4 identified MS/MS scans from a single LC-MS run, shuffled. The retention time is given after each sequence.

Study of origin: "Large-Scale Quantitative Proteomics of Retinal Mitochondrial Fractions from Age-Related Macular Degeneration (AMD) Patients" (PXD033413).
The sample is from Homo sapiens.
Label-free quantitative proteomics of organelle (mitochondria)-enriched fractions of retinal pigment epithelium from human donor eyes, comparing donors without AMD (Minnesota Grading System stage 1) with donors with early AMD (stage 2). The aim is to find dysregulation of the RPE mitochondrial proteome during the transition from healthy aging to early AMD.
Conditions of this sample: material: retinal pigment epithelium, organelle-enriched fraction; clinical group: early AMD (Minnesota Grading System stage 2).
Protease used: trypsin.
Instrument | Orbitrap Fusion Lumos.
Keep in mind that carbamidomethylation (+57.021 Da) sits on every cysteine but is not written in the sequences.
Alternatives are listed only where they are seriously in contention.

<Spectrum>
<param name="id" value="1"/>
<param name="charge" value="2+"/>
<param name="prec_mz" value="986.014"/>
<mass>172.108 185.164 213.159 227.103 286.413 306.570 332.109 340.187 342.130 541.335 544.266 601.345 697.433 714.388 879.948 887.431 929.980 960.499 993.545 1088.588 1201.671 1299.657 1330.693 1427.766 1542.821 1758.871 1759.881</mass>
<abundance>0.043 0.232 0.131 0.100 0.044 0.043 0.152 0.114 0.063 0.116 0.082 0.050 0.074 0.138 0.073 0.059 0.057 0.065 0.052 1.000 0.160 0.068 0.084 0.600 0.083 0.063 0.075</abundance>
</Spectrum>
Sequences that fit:
- IVSEDPELPYMRPPLSK: 99%
What each peak is: 541.335: y5; 697.433: y6; 1088.588: y9; 1201.671: y10; 601.345: y10++; 1427.766: y12; 714.388: y12++; 1758.871: y15; 879.948: y15++; 213.159: b2; 544.266: b5; 185.164: a2; 227.103: PE internal; 332.109: SED internal; 340.187: PEL internal; 342.130: EDP internal; 1759.881: y15 iso1
RT (min): 108.0

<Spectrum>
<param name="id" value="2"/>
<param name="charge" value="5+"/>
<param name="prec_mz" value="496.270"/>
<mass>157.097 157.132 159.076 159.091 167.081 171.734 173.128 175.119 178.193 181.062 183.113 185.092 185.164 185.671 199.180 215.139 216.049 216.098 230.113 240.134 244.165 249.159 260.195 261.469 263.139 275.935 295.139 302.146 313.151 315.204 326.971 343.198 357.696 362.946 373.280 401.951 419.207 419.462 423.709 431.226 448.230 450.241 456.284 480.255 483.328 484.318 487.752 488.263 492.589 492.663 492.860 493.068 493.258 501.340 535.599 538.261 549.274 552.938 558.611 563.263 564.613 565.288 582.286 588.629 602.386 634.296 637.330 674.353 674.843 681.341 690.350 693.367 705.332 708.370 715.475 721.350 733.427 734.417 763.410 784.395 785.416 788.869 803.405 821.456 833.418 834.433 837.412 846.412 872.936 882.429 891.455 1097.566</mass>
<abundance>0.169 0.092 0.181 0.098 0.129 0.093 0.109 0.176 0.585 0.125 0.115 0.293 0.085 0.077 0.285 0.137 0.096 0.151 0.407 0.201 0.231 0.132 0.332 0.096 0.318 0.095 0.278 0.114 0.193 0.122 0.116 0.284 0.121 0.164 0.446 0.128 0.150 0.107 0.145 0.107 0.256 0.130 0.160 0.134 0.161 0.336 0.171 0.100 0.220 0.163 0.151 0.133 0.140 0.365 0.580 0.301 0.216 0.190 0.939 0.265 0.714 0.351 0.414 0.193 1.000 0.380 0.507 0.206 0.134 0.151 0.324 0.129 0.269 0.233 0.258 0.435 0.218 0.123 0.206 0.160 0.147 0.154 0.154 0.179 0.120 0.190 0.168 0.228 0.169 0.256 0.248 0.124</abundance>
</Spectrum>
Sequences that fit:
- PSQPTHVNVHIHQESALTQLLK: 99%
What each peak is: 260.195: y2; 373.280: y3; 501.340: y4; 602.386: y5; 715.475: y6; 185.092: b2; 313.151: b3; 1097.566: b10; 549.274: b10++; 674.353: b12++; 492.589: b13+++; 535.599: b14+++; 846.412: b15++; 564.613: b15+++; 483.328: y4-H2O; 484.318: y4-NH3; 167.081: b2-H2O; 295.139: b3-H2O; 837.412: b15-H2O++; 872.936: b16-H2O++; 157.097: a2; 492.663: p-H2O^5; 492.860: p-NH3^5; 343.198: LTQ internal; 456.284: LTQL internal
RT (min): 59.3

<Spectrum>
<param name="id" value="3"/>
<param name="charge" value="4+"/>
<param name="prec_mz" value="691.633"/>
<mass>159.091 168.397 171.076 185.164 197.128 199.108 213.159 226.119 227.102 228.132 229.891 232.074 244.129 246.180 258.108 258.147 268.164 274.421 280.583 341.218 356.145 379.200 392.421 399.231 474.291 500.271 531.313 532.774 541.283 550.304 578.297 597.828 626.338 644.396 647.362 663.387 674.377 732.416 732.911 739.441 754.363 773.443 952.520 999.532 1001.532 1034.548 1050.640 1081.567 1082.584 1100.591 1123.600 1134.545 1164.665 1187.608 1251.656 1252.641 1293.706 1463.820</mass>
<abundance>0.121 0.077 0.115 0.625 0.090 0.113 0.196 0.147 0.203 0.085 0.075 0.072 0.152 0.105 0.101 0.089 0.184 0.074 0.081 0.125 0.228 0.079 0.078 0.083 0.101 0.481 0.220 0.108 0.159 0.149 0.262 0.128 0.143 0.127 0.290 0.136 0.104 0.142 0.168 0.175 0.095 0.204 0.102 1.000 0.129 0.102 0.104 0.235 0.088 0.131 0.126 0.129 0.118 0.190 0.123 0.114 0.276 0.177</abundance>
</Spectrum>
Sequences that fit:
- VIQELRPTLNELGISTPEELGLDKV: 99%
What each peak is: 246.180: y2; 474.291: y4; 531.313: y5; 644.396: y6; 773.443: y7; 999.532: y9; 500.271: y9++; 1100.591: y10; 1187.608: y11; 213.159: b2; 341.218: b3; 739.441: b6; 1050.640: b9; 1164.665: b10; 1293.706: b11; 647.362: b11++; 1463.820: b13; 732.416: b13++; 1082.584: y10-H2O; 185.164: a2; 199.108: PT internal; 227.102: PE internal; 228.132: LN internal; 244.129: DK internal; 258.108: QE internal; 356.145: PEE internal
RT (min): 131.3

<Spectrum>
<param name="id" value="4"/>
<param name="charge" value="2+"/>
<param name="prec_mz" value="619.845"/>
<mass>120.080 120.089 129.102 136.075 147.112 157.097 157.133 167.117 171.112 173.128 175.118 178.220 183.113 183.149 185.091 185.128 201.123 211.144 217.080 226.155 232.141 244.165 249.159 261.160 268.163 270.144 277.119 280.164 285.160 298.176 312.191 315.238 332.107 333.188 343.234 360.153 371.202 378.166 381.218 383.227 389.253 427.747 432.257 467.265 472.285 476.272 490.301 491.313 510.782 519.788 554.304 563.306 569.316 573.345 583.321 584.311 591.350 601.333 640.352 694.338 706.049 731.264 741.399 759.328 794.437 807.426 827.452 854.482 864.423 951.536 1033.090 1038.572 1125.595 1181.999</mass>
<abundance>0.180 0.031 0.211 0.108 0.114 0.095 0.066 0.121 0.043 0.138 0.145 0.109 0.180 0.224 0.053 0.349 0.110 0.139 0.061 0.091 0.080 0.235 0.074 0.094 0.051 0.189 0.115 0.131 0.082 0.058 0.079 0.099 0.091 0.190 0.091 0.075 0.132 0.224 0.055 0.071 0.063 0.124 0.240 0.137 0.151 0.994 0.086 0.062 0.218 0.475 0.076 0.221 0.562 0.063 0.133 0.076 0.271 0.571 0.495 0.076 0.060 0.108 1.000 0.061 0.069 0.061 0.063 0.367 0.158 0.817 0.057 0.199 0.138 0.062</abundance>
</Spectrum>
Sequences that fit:
- LSSPLTAHVTGR: 99%
What each peak is: 175.118: y1; 232.141: y2; 333.188: y3; 432.257: y4; 569.316: y5; 640.352: y6; 741.399: y7; 371.202: y7++; 854.482: y8; 427.747: y8++; 951.536: y9; 476.272: y9++; 1038.572: y10; 519.788: y10++; 1125.595: y11; 563.306: y11++; 201.123: b2; 807.426: b8; 467.265: y9-H2O++; 510.782: y10-H2O++; 554.304: y11-H2O++; 183.113: b2-H2O; 270.144: b3-H2O; 173.128: a2; 157.097: SP-CO internal; 183.149: PL-CO internal; 185.091: SP internal; 211.144: PL internal; 280.164: SPL-H2O internal; 298.176: SPL internal; 312.191: PLT internal; 383.227: PLTA internal
RT (min): 97.2